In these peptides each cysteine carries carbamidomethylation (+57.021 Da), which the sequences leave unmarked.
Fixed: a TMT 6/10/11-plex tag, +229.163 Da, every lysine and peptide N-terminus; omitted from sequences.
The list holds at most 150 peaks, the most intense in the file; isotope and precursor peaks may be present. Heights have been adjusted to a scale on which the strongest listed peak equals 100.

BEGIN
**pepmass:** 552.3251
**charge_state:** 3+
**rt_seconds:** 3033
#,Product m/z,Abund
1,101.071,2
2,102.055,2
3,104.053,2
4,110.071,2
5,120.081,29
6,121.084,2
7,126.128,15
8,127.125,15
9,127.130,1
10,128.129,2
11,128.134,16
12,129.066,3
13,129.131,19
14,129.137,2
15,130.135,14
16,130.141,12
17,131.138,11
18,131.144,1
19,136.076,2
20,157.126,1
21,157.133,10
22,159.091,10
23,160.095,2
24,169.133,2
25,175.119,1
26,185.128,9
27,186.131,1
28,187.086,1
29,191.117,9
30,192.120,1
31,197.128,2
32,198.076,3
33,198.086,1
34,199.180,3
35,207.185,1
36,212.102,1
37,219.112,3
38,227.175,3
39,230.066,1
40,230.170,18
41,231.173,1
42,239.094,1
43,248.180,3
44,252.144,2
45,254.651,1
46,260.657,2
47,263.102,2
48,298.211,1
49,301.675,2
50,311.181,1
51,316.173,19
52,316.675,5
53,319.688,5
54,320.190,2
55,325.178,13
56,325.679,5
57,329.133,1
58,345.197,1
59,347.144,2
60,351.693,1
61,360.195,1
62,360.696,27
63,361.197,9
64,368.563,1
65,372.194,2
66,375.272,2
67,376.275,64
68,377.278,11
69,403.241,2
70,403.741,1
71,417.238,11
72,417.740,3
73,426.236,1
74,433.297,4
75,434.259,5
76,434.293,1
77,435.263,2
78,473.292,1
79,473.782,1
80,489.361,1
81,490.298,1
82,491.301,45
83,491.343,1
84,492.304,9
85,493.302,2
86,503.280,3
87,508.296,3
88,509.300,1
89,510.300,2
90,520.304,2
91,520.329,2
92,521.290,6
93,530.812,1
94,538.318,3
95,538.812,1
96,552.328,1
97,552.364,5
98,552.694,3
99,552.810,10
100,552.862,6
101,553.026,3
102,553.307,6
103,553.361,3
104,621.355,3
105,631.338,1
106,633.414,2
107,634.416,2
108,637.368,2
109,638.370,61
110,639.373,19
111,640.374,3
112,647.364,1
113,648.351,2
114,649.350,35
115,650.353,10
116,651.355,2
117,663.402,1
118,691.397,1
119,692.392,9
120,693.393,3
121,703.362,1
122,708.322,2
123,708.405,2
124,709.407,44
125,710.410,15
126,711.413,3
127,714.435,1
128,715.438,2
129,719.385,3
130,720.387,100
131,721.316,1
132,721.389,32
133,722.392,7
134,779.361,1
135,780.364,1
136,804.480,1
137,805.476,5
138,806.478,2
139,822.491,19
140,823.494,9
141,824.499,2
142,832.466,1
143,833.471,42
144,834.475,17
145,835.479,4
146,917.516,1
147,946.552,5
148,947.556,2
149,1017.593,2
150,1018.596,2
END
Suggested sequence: GFSQAILAFDK, very strong, 99%
PTMs: only the fixed ones | Molecular formula: C72[13C]8H125N15[15N]2O20 | Explained intensity: 77% | Cleavages seen: 9 of 10 | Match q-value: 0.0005 | Protein match: Response regulator (DQK91_04875, A0A6P1ZLK6) | Residues: 165-175 | Order not fixed by the main ion series: G1-F2
Annotated peaks: 720.387 = b5 | 376.275 = y1 | 638.370 = y3 | 491.301 = y2 | 709.407 = y4 | 833.471 = b6 | 649.350 = b4 | 721.389 = b5+i | 120.081 = F immonium | 822.491 = y5 | 639.373 = y3+i | 129.131 = reporter ion | 230.170 = cleaved tag | 834.475 = b6+i | 128.134 = reporter ion | 126.128 = reporter ion | 710.410 = y4+i | 127.125 = reporter ion | 130.135 = reporter ion | 130.141 = reporter ion | 131.138 = reporter ion | 377.278 = y1+i | 157.133 = internal-AI-CO | 650.353 = b4+i | 185.128 = internal-AI | 191.117 = internal-AF-CO | 492.304 = y2+i | 823.494 = y5+i | 692.392 = a5 | 722.392 = b5+2i | 521.290 = b3 | 805.476 = a6 | 434.259 = b2 | 946.552 = b7 | 319.688 = y3(2+) | 835.479 = b6+2i | 199.180 = internal-IL-CO | 711.413 = y4+2i | 621.355 = a4 | 503.280 = b3-H2O | 219.112 = internal-AF | 227.175 = internal-IL | 693.393 = a5+i | 640.374 = y3+2i | 263.102 = internal-FD | 1017.593 = b8 | 947.556 = b7+i | 121.084 = F immonium+i | 824.499 = y5+2i | 651.355 = b4+2i | 101.071 = Q immonium | 806.478 = a6+i | 129.137 = reporter ion | 1018.596 = b8+i | 320.190 = y3(2+)+i | 435.263 = b2+i | 128.129 = reporter ion | 131.144 = reporter ion | 231.173 = cleaved tag+i | 192.120 = internal-AF-CO+i | 127.130 = reporter ion | 631.338 = b4-H2O | 691.397 = y4-H2O | 298.211 = internal-AIL | 703.362 = b5-NH3 | 804.480 = y5-H2O | 186.131 = internal-AI+i | 473.292 = y2-H2O

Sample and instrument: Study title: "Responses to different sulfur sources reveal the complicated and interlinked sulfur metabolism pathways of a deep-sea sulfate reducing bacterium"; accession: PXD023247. Sample origin: Oceanidesulfovibrio marinus. Digestion was done with trypsin. Instrument: Q Exactive Plus; fragmentation: HCD.